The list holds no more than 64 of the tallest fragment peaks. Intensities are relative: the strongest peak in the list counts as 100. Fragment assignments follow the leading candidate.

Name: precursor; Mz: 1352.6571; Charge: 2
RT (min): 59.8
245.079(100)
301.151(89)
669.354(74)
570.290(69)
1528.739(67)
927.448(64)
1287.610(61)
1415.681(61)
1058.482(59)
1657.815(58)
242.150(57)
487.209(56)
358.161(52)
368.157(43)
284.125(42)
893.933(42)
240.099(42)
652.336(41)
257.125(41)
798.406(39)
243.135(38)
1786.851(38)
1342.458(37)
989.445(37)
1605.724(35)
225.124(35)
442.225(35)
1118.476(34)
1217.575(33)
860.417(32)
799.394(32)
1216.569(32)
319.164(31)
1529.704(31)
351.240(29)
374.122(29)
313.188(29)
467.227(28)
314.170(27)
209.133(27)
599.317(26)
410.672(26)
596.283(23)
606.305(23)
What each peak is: 319.164 is y3 +QAT, 314.170 is b3 +ALE, 442.225 is b4 +Q, 570.290 is b5 +Q, 669.354 is b6 +V, 798.406 is b7 +E, 927.448 is b8 +E, 1058.482 is b9 +M, 1287.610 is b11 +KT, 1415.681 is b12 +Q, 1528.739 is b13 +L, 1657.815 is b14 +E, 1786.851 is b15 +E, 893.933 is b15^2, 301.151 is y3-18, 652.336 is b6-17, 225.124 is int. LE-18, 242.150 is int. QL, 243.135 is int. LE, 245.079 is int. ED, 257.125 is int. QQ, 313.188 is int. LQA, 358.161 is int. VEE, 374.122 is int. EDE
Call: ALEQQVEEMKTQLEELEDELQAT 99%
Calculated mass: 2703.2797 Da; Mass error: +7.4 ppm; Share of listed intensity explained: 65%; Bonds covered: 13 of 22; Protein's organism: Homo sapiens; Neutral mass: 2703.300 Da

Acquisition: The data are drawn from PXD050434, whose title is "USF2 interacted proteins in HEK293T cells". Sample organism: Homo sapiens. Recorded for this sample: strain: HEK293T; material: cells; genotype: overexpression of GFP-USF2; treatment: GFP-Trap pull-down (bait GFP-USF2); extract: GFP-Trap eluate. Digestion protease: trypsin. Spectra were acquired by HCD fragmentation; the instrument was Orbitrap Exploris 240.